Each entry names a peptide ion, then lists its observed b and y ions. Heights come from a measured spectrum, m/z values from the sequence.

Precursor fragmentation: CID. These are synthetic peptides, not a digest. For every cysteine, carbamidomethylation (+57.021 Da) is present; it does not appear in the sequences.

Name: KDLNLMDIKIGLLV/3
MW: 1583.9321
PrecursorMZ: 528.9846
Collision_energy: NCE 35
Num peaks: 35
179.11 1 b3²⁺
231.17 3 y2
236.13 1 b4²⁺
244.13 1 b2
292.67 1 b5²⁺
321.73 1 y6²⁺
344.25 3 y3
357.21 1 b3
358.19 4 b6²⁺
378.27 2 y7²⁺
401.28 1 y4
415.71 3 b7²⁺
435.79 3 y8²⁺
471.26 2 b4
472.25 4 b8²⁺
501.31 7 y9²⁺
514.36 5 y5
536.30 1 b9²⁺
557.85 1 y10²⁺
584.34 10 b5
592.84 3 b10²⁺
621.35 6 b11²⁺
642.45 6 y6
671.41 1 y12²⁺
677.89 18 b12²⁺
715.38 4 b6
728.93 1 y13²⁺
734.43 100 b13²⁺
755.54 3 y7
830.41 3 b7
870.57 11 y8
943.49 5 b8
1001.61 1 y9
1071.59 1 b9
1114.69 1 y10

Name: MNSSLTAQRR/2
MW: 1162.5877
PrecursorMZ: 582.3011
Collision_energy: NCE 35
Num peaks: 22
175.12 40 y1
246.09 43 b2
316.19 20 y5²⁺
331.22 100 y2
333.12 77 b3
416.24 30 y7²⁺
420.15 14 b4
459.28 86 y3
459.76 86 y8²⁺
495.25 19 b9²⁺
516.78 49 y9²⁺
530.32 29 y4
533.24 29 b5
631.36 22 y5
634.29 8 b6
705.32 6 b7
744.45 23 y6
831.48 41 y7
833.38 6 b8
918.51 13 y8
989.48 92 b9
1032.55 4 y9

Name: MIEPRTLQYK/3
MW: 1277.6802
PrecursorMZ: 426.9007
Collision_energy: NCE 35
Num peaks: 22
147.11 1 y1
245.13 15 b2
276.16 1 y4²⁺
310.18 1 y2
314.17 1 b5²⁺
364.69 1 b6²⁺
374.17 6 b3
404.74 2 y6²⁺
421.23 5 b7²⁺
438.23 1 y3
453.26 78 y7²⁺
471.23 1 b4
485.26 1 b8²⁺
517.79 100 y8²⁺
551.32 1 y4
566.79 1 b9²⁺
574.33 84 y9²⁺
627.33 1 b5
652.37 1 y5
841.46 1 b7
905.52 1 y7
969.52 1 b8

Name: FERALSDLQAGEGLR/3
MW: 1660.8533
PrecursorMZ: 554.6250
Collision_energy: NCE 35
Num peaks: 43
173.12 1 y3²⁺
175.12 1 y1
217.11 1 b3²⁺
237.64 1 y4²⁺
252.63 1 b4²⁺
266.15 1 y5²⁺
277.12 1 b2
288.20 1 y2
301.67 2 y6²⁺
309.17 1 b5²⁺
345.22 8 y3
352.69 1 b6²⁺
365.70 7 y7²⁺
410.20 3 b7²⁺
422.24 2 y8²⁺
433.22 1 b3
466.75 11 b8²⁺
474.27 9 y4
479.75 1 y9²⁺
504.26 1 b4
523.27 3 y10²⁺
531.29 100 y5
566.29 18 b10²⁺
579.81 1 y11²⁺
594.80 7 b11²⁺
602.33 45 y6
615.33 2 y12²⁺
617.34 3 b5
659.33 8 b12²⁺
687.84 2 b13²⁺
693.38 1 y13²⁺
704.37 2 b6
730.38 19 y7
744.38 6 b14²⁺
757.90 1 y14²⁺
819.40 6 b7
843.47 1 y8
932.48 7 b8
958.50 1 y9
1045.53 1 y10
1060.54 1 b9
1131.58 1 b10
1188.60 1 b11

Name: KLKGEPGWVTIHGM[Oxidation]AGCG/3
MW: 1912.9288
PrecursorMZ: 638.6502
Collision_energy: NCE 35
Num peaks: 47
185.64 1 b3²⁺
214.15 1 b4²⁺
236.07 7 y2
242.19 1 b2
293.09 5 y3
327.20 1 b6²⁺
353.13 1 y7²⁺
355.71 1 b7²⁺
364.13 6 y4
370.28 1 b3
409.67 1 y8²⁺
427.30 1 b4
448.75 12 b8²⁺
460.19 4 y9²⁺
498.29 18 b9²⁺
509.73 5 y10²⁺
511.16 1 y5
548.81 8 b10²⁺
556.35 5 b5
568.19 14 y6
602.77 23 y11²⁺
653.40 1 b6
673.88 10 b12²⁺
679.80 4 y13²⁺
702.39 3 b13²⁺
705.24 5 y7
710.42 2 b7
744.32 1 y14²⁺
772.83 1 y15²⁺
775.91 45 b14²⁺
811.43 61 b15²⁺
818.33 5 y8
836.88 2 y16²⁺
839.94 100 b16²⁺
893.42 8 y17²⁺
896.50 5 b8
919.38 17 y9
995.57 3 b9
1018.44 6 y10
1096.61 1 b10
1204.52 1 y11
1209.70 1 b11
1261.55 1 y12
1346.76 1 b12
1358.60 1 y13
1403.78 1 b13
1550.81 1 b14

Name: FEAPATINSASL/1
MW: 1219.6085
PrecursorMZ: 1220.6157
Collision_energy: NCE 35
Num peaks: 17
348.16 1 b3
377.20 1 y4
445.21 1 b4
491.25 2 y5
516.25 2 b5
604.33 4 y6
617.29 4 b6
705.38 8 y7
730.38 30 b7
776.41 1 y8
844.42 10 b8
873.47 100 y9
931.45 14 b9
944.50 53 y10
1002.49 51 b10
1073.55 1 y11
1089.52 36 b11

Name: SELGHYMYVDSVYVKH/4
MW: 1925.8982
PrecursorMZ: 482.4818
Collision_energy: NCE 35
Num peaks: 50
156.08 3 y1
182.77 1 y4³⁺
217.08 17 b2
262.63 1 b5²⁺
273.66 3 y4²⁺
283.15 1 y7³⁺
284.17 2 y2
316.17 1 y8³⁺
323.19 1 y5²⁺
330.17 2 b3
344.16 1 b6²⁺
366.71 8 y6²⁺
383.24 2 y3
387.19 1 b4
409.68 1 b7²⁺
414.21 1 y10³⁺
424.22 4 y7²⁺
468.56 8 y11³⁺
473.75 9 y8²⁺
491.21 1 b8²⁺
514.25 13 y12³⁺
524.25 2 b5
533.25 29 y13³⁺
540.74 1 b9²⁺
546.30 10 y4
555.28 8 y9²⁺
570.95 100 y14³⁺
591.28 4 b15³⁺
598.26 2 b10²⁺
613.96 8 y15³⁺
620.81 2 y10²⁺
641.77 4 b11²⁺
645.37 2 y5
687.31 1 b6
691.31 1 b12²⁺
702.34 5 y11²⁺
732.40 1 y6
770.87 1 y12²⁺
772.84 1 b13²⁺
799.38 1 y13²⁺
818.35 1 b7
822.37 1 b14²⁺
847.43 1 y7
946.50 1 y8
981.41 1 b8
1080.48 1 b9
1109.56 1 y9
1195.51 1 b10
1282.54 1 b11
1381.61 1 b12

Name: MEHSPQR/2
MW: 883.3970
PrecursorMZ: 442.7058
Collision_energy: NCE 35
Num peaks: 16
175.12 4 y1
243.09 2 b4²⁺
244.13 2 y4²⁺
261.09 9 b2
291.62 1 b5²⁺
312.66 100 y5²⁺
355.65 1 b6²⁺
377.19 6 y6²⁺
398.15 19 b3
400.23 25 y3
485.18 10 b4
487.26 38 y4
582.23 1 b5
624.32 25 y5
710.29 3 b6
753.36 3 y6

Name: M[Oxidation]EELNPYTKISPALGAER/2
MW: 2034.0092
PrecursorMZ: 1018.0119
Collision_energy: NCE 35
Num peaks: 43
304.16 1 y2
375.20 2 y3
406.13 7 b3
432.22 8 y4
457.26 2 y9²⁺
519.21 6 b4
521.31 2 y10²⁺
545.30 5 y5
616.34 7 y6
618.30 1 b10²⁺
633.25 12 b5
653.36 2 y12²⁺
661.82 2 b11²⁺
701.89 8 y13²⁺
710.34 3 b12²⁺
713.39 55 y7
730.31 4 b6
745.86 5 b13²⁺
758.91 13 y14²⁺
800.43 89 y8
802.41 3 b14²⁺
815.45 24 y15²⁺
866.43 2 b16²⁺
893.37 7 b7
913.51 53 y9
930.96 5 b17²⁺
994.42 9 b8
1041.61 29 y10
1122.51 9 b9
1142.65 17 y11
1235.60 26 b10
1305.72 12 y12
1322.63 16 b11
1402.77 100 y13
1419.68 1 b12
1490.72 3 b13
1516.81 20 y14
1603.80 4 b14
1629.90 4 y15
1731.86 1 b16
1758.94 1 y16
1860.90 7 b17
1887.98 1 y17

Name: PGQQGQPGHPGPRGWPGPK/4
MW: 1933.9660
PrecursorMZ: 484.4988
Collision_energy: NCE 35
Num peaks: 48
147.11 1 y1
155.08 1 b2
244.17 1 y2
266.49 1 y7³⁺
283.14 5 b3
298.84 3 y8³⁺
301.19 1 y3
350.19 1 y10³⁺
395.88 3 y11³⁺
398.24 1 y4
399.22 1 y7²⁺
411.20 7 b4
414.89 1 y12³⁺
432.22 1 b13³⁺
444.21 4 b9²⁺
447.24 33 y13³⁺
447.75 6 y8²⁺
451.23 5 b14³⁺
468.22 11 b5
489.92 1 y14³⁺
492.74 1 b10²⁺
508.93 2 y15³⁺
513.25 1 b15³⁺
521.25 1 b11²⁺
524.79 26 y10²⁺
545.60 7 b16³⁺
551.62 2 y16³⁺
564.61 5 b17³⁺
569.77 1 b12²⁺
584.32 2 y5
593.32 8 y11²⁺
594.30 4 y17³⁺
596.28 8 b6
613.31 7 y18³⁺
621.83 7 y12²⁺
641.34 1 y6
647.82 1 b13²⁺
670.35 100 y13²⁺
693.33 1 b7
734.38 1 y14²⁺
750.35 1 b8
769.37 1 b15²⁺
797.44 1 y7
826.92 1 y16²⁺
887.41 1 b9
951.52 1 y9
984.46 1 b10
1048.57 1 y10

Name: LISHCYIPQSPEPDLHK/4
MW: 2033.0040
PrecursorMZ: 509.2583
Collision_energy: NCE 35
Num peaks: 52
147.11 1 y1
171.43 1 y4³⁺
199.13 6 y3²⁺
203.78 1 y5³⁺
226.14 3 b4²⁺
227.18 5 b2
246.80 1 y6³⁺
279.15 1 y7³⁺
284.17 3 y2
305.17 4 y5²⁺
306.15 1 b5²⁺
308.16 1 y8³⁺
314.21 1 b3
350.85 1 y9³⁺
383.20 22 y10³⁺
387.68 12 b6²⁺
397.26 2 y3
418.22 7 y7²⁺
420.89 1 y11³⁺
444.23 23 b7²⁺
451.27 2 b4
461.74 9 y8²⁺
475.25 1 y12³⁺
512.28 1 y4
525.76 1 y9²⁺
528.59 2 y13³⁺
556.78 5 b9²⁺
574.28 100 y14³⁺
574.29 100 y10²⁺
600.30 4 b10²⁺
603.29 48 y15³⁺
609.34 5 y5
611.30 1 b5
629.97 2 b16³⁺
630.83 3 y11²⁺
640.98 7 y16³⁺
648.82 2 b11²⁺
712.36 2 y12²⁺
713.35 2 b12²⁺
738.38 1 y6
774.36 17 b6
792.38 1 y13²⁺
819.39 1 b14²⁺
835.43 5 y7
887.44 9 b7
904.43 1 y15²⁺
922.46 2 y8
984.50 1 b8
1050.52 1 y9
1112.56 1 b9
1147.57 1 y10
1199.59 1 b10

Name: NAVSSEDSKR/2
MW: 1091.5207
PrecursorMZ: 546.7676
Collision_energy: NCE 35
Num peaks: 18
175.12 8 y1
186.09 5 b2
285.16 21 b3
303.21 5 y2
361.18 1 y6²⁺
372.19 10 b4
390.25 9 y3
454.23 81 y8²⁺
459.22 9 b5
489.75 34 y9²⁺
505.27 23 y4
634.32 8 y5
703.29 14 b7
721.35 25 y6
790.32 8 b8
808.38 100 y7
907.45 27 y8
918.42 2 b9

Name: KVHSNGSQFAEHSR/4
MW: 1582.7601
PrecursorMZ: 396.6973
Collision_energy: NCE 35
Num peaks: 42
151.43 1 b4³⁺
175.12 21 y1
183.12 7 b3²⁺
189.44 1 b5³⁺
200.11 31 y3²⁺
200.43 31 y5³⁺
208.45 1 b6³⁺
226.63 22 b4²⁺
249.46 10 y6³⁺
262.15 24 y2
264.63 14 y4²⁺
280.14 65 b8³⁺
283.66 16 b5²⁺
292.14 6 y7³⁺
300.15 21 y5²⁺
321.15 8 y8³⁺
329.17 20 b9³⁺
340.16 22 y9³⁺
355.68 23 b7²⁺
365.23 83 b3
373.68 96 y6²⁺
378.18 88 y10³⁺
399.21 15 y3
407.19 23 y11³⁺
419.71 51 b8²⁺
437.71 49 y7²⁺
441.55 27 b12³⁺
452.26 14 b4
452.87 22 y12³⁺
481.23 38 y8²⁺
485.90 71 y13³⁺
493.25 30 b9²⁺
509.74 77 y9²⁺
528.25 100 y4
566.76 21 y10²⁺
593.29 21 b11²⁺
599.29 17 y5
610.28 11 y11²⁺
710.36 4 b7
746.36 10 y6
838.42 2 b8
874.42 1 y7